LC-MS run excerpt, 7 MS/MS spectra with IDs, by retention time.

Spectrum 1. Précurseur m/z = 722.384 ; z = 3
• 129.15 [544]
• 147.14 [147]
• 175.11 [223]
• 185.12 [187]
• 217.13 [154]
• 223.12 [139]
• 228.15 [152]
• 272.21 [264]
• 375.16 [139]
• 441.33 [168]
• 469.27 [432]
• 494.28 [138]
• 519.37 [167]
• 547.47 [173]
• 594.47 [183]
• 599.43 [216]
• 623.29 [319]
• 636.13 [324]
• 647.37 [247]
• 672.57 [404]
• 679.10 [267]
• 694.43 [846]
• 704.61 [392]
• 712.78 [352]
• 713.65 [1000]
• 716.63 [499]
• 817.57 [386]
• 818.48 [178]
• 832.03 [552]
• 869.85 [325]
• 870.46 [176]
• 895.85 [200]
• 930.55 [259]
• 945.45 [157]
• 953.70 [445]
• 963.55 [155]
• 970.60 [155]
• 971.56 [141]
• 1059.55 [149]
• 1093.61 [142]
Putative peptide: MKDKGEIAQAYIGLKETNR
ID confidence: high, 99%
Theoretical neutral mass: 2164.1310 Da; Protein's organism: Mus musculus; Observed mass: 2164.130 Da
Annotated peaks: {"y1": 175.11, "b3": 375.16, "b13(3+)": 469.27, "y4": 519.37, "y9(2+)": 547.47, "y17(3+)": 636.13, "y5": 647.37, "y18(3+)": 679.10, "b13-H2O(2+)": 694.43, "precursor-H2O(3+)": 716.63, "y7": 817.57, "y7 iso1": 818.48, "y15(2+)": 832.03, "y16(2+)": 895.85, "y8": 930.55, "y17(2+)": 953.70, "y9": 1093.61}

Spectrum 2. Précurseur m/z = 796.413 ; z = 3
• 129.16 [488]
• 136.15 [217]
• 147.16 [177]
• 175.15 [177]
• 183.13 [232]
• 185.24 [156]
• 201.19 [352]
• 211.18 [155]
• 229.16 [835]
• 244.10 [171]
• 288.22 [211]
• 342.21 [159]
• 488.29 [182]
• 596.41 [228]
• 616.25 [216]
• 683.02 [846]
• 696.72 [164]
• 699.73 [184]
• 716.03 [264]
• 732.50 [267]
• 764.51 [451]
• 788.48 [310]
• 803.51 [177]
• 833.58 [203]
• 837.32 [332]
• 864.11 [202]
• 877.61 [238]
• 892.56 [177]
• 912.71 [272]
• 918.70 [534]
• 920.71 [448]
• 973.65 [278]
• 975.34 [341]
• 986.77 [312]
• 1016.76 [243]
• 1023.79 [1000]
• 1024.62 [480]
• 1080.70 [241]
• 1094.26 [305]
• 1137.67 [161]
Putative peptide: VELPLYNQPSDTKVYHENIK
ID confidence: fairly high, 90%
Theoretical neutral mass: 2386.2169 Da; Protein's organism: Mus musculus; Observed mass: 2386.217 Da
Annotated peaks: {"y1-H2O": 129.16, "imm. Y": 136.15, "y1": 147.16, "a2": 201.19, "b2-H2O": 211.18, "b2": 229.16, "b3": 342.21, "y17(3+)": 683.02, "y12(2+)": 716.03, "y6": 803.51, "y14(2+)": 837.32, "y15(2+)": 918.70, "y16(2+)": 975.34, "y17(2+)": 1023.79}

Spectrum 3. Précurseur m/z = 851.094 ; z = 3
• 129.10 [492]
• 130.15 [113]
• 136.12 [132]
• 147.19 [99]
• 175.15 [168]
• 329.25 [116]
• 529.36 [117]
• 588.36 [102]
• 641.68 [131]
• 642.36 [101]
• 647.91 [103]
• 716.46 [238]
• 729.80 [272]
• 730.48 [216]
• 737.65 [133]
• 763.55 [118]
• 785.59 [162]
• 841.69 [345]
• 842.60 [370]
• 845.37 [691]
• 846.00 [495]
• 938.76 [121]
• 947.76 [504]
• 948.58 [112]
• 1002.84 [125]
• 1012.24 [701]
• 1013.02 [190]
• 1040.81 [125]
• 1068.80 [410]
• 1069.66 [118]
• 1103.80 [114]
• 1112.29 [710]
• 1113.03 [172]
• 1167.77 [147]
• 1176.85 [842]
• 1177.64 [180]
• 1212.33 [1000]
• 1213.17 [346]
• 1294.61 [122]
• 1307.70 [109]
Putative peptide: KAESLEQLQLEYTSVREENER
ID confidence: high, 99%
Theoretical neutral mass: 2550.2562 Da; Protein's organism: Mus musculus; Observed mass: 2550.260 Da
Annotated peaks: {"imm. Y": 136.12, "y1": 175.15, "b3": 329.25, "b5": 529.36, "y10(2+)": 641.68, "precursor-H2O(3+)": 845.37, "b16(2+) or y15-H2O(2+)": 938.76, "y15(2+)": 947.76, "b17(2+) or y16-H2O(2+)": 1002.84, "y16(2+)": 1012.24, "y17(2+)": 1068.80, "y18(2+)": 1112.29, "y19-H2O(2+)": 1167.77, "y19(2+)": 1176.85, "y20(2+)": 1212.33}

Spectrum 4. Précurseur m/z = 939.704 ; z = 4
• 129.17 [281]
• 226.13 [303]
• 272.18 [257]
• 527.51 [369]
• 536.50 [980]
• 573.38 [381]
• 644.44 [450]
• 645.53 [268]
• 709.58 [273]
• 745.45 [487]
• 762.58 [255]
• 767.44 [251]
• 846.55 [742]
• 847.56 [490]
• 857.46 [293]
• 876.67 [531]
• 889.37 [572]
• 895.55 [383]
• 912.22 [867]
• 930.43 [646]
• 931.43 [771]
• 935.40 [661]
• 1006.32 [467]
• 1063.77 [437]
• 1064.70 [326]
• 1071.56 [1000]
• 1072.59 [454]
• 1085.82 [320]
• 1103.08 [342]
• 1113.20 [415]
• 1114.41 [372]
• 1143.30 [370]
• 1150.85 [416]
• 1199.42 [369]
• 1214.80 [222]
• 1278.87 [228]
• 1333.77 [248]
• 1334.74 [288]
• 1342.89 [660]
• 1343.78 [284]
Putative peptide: GSLSHSECSTPPRSPLNIDTLSSCSQPQTTASTLPR
ID confidence: fairly high, 90%
Theoretical neutral mass: 3754.7891 Da; Protein's organism: Mus musculus; Observed mass: 3754.787 Da
Annotated peaks: {"y2": 272.18, "y10(2+)": 536.50, "y5": 573.38, "y6": 644.44, "y7": 745.45, "b15(2+)": 762.58, "y8": 846.55, "y8 iso1": 847.56, "precursor-H2O(4+)": 935.40, "y10": 1071.56, "y10 iso1": 1072.59, "y24-NH3(2+) or b25(2+)": 1278.87}

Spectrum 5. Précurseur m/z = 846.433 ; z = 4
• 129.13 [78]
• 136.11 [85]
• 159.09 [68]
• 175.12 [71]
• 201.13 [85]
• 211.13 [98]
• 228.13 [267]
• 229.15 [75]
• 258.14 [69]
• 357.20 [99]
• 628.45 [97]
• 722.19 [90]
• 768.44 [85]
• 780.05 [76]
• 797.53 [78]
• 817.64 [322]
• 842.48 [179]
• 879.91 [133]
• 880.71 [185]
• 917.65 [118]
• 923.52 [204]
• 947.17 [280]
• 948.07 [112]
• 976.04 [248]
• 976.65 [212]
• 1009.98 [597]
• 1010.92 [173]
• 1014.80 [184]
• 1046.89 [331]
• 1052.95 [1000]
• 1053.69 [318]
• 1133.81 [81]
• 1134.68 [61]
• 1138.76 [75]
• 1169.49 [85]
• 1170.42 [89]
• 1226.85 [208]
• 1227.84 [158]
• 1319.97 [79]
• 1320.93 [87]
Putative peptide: VQETSAESVDATSHQLQELRSELLVVTQER
ID confidence: fairly high, 90%
Theoretical neutral mass: 3381.7012 Da; Protein's organism: Mus musculus; Observed mass: 3381.703 Da
Annotated peaks: {"y1": 175.12, "b2-NH3": 211.13, "b2": 228.13, "b3": 357.20, "y12(2+) or b14(2+)": 722.19, "y20(3+)": 780.05, "b16(2+)": 842.48, "y24(3+)": 923.52, "y25(3+)": 947.17, "y26(3+)": 976.04, "y27(3+)": 1009.98, "y28(3+)": 1052.95, "y19(2+)": 1133.81, "y20(2+)": 1169.49, "y21(2+)": 1226.85, "y23(2+)": 1319.97}

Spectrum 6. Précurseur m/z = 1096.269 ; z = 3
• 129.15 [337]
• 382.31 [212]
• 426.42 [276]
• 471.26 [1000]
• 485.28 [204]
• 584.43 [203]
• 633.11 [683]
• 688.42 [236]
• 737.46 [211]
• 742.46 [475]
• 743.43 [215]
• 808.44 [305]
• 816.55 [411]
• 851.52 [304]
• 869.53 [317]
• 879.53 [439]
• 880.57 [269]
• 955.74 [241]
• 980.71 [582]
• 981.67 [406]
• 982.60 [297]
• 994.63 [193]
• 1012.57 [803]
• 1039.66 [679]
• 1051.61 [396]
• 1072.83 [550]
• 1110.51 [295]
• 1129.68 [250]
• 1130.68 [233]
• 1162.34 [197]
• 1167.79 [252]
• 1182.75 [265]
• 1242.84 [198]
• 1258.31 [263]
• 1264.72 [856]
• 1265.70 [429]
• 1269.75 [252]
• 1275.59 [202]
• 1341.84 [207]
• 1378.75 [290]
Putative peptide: FKELGIQPVPLQTITNENPAGPSLGTIPQAR
ID confidence: fairly high, 90%
Theoretical neutral mass: 3285.7721 Da; Observed mass: 3285.785 Da
Annotated peaks: {"y4": 471.26, "y5": 584.43, "y13(2+)": 633.11, "b6": 688.42, "y7": 742.46, "y7 iso1": 743.43, "b7": 816.55, "b9-H2O": 994.63, "b9": 1012.57, "y10": 1039.66, "b19-H2O(2+)": 1051.61, "y12": 1167.79, "y13": 1264.72, "y13 iso1": 1265.70, "y14": 1378.75}

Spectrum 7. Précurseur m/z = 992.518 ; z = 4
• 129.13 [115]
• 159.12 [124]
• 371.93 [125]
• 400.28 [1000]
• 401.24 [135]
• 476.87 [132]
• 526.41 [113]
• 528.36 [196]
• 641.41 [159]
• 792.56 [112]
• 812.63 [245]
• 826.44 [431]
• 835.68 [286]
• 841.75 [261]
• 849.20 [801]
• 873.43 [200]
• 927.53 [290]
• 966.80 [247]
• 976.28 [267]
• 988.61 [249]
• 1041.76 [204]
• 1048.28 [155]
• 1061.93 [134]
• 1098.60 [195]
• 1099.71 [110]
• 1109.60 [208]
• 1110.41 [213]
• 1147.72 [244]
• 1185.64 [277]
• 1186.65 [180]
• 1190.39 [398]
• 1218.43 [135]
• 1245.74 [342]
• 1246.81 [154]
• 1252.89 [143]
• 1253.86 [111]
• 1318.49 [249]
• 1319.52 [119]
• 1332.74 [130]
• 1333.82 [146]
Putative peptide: RADRGSVPIVNLKDEVLSPSWDSLFSGSQGQLQPGAR
ID confidence: fairly high, 90%
Theoretical neutral mass: 3966.0348 Da; Protein's organism: Mus musculus; Observed mass: 3966.043 Da
Annotated peaks: {"a1": 129.13, "imm. W": 159.12, "b7(2+)": 371.93, "y4": 400.28, "y4 iso1": 401.24, "b9(2+)": 476.87, "b10(2+)": 526.41, "y5": 528.36, "y6": 641.41, "b22(3+)": 812.63, "y8": 826.44, "b23(3+)": 841.75, "b29(3+)": 1048.28, "y11": 1098.60, "y11 iso1": 1099.71, "y21(2+) or b31(3+)": 1109.60, "b11-H2O": 1147.72, "y12": 1185.64, "y12 iso1": 1186.65, "b33(3+)": 1190.39, "b22(2+)": 1218.43, "b23-H2O(2+)": 1252.89, "b24(2+)": 1318.49, "y13": 1332.74}

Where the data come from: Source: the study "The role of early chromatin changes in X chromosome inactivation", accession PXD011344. Origin (species): Mus musculus. The study examines the order of chromatin and transcription changes during X chromosome loss of activity, induced by doxycycline-driven Xist expression in female mouse embryonic stem cells. To find HDAC3 interaction partners, anti-FLAG immunoprecipitations from endogenously 3xFLAG-tagged HDAC3 cells were compared with untagged parental cells by label-free mass spectrometry, in five replicates each. Sample conditions: strain: TX1072 female embryonic stem cell line or derived clone; material: embryonic stem cell nuclear extract; extract: anti-FLAG immunoprecipitation, on-bead digest. Proteolytic enzyme: trypsin. Fragmentation by HCD; spectra measured on Orbitrap Fusion. Fragments were measured at unit resolution, so match them within 0.5 m/z.